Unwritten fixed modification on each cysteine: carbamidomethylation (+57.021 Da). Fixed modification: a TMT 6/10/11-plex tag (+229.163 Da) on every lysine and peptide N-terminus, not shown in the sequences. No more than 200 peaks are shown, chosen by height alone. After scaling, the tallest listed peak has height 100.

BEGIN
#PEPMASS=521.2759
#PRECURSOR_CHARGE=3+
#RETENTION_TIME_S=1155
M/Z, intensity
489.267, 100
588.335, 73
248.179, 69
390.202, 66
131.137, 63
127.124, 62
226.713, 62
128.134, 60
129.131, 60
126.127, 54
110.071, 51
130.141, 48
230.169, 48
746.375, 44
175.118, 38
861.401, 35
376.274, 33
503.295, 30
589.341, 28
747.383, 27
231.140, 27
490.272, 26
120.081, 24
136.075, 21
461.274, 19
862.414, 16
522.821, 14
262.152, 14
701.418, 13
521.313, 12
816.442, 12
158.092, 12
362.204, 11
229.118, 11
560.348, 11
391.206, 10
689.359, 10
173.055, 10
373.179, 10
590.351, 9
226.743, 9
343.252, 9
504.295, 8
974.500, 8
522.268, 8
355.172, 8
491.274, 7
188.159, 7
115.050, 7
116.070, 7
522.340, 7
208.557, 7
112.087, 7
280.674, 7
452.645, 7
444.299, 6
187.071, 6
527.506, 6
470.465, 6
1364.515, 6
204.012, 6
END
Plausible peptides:
* CVVIDGGELQSR - almost certain, 99%
PTMs: only the fixed ones | Elemental formula: C62[13C]4H113N18[15N]O22S | Precursor error: -4.7 ppm | Source protein: Plastidial pyruvate kinase 3, chloroplastic (PKP3, Q93Z53) | Protein positions: 239-250 | Neutral mass: 1560.806 Da | Order taken from the database: G7-E8, L9-Q10
Peak assignments:
112.087: R-NH3 immonium
115.050: int(GG)
126.127: tag reporter
127.124: tag reporter
128.134: tag reporter
129.131: tag reporter
130.141: tag reporter
131.137: tag reporter
158.092: y1-NH3
173.055: int(DG)
175.118: y1
187.071: int(GE)
229.118: int(ID)
230.169: whole tag
262.152: y2
362.204: a1
373.179: y3-NH3
390.202: b1
391.206: b1 13C
461.274: a2
489.267: b2
490.272: b2 13C
491.274: b2 13C2
503.295: y4
504.295: y4 13C
560.348: a3
588.335: b3
589.341: b3 13C
590.351: b3 13C2
689.359: y6
701.418: b4
746.375: y7
747.383: y7 13C
816.442: b5
861.401: y8
862.414: y8 13C
974.500: y9

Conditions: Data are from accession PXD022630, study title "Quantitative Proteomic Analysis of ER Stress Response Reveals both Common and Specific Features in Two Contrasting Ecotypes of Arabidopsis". The biological source of the sample is Arabidopsis thaliana. Sample conditions: material: whole seedlings. Digested with trypsin. Fragmentation: HCD; instrument: Q Exactive.